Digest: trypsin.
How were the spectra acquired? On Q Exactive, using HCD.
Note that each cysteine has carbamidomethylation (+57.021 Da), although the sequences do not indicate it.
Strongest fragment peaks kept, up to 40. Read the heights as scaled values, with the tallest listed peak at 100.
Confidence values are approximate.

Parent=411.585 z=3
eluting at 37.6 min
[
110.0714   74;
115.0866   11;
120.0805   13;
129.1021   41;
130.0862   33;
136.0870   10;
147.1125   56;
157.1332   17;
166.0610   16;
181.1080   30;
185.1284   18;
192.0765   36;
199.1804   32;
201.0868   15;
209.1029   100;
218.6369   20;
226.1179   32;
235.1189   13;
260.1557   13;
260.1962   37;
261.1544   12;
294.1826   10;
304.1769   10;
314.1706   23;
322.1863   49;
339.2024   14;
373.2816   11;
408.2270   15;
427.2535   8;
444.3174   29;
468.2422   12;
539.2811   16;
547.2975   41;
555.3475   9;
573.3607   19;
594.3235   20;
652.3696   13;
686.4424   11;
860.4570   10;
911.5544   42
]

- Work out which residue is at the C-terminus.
  K, that is, lysine.

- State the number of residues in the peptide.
  11 amino acid residues.

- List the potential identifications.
  LAHPQLEALLK - almost certain, 99%

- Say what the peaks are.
  immonium H at 110.0714 | y1-H2O at 129.1021 | y1-NH3 at 130.0862 | y1 at 147.1125 | a2 at 157.1332 | AH-CO internal at 181.1080 | b2 at 185.1284 | EA internal at 201.0868 | AH internal at 209.1029 | PQ internal at 226.1179 | HP internal at 235.1189 | y2 at 260.1962 | b3-H2O at 304.1769 | LEA internal at 314.1706 | b3 at 322.1863 | PQL internal at 339.2024 | y3 at 373.2816 | LEAL internal at 427.2535 | y4 at 444.3174 | PQLE internal at 468.2422 | PQLEA internal at 539.2811 | b5 at 547.2975 | y5-H2O at 555.3475 | y5 at 573.3607 | PQLEAL internal at 652.3696 | y6 at 686.4424 | b8 at 860.4570 | y8 at 911.5544

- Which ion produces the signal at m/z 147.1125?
  Peak m/z 147.1125 -> y1: the last residue (K), charge 1+.

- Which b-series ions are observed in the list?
  b2, b3, b5 and b8.

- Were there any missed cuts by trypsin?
  Count: 0.

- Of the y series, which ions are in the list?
  y1, y2, y3, y4, y5, y6 and y8.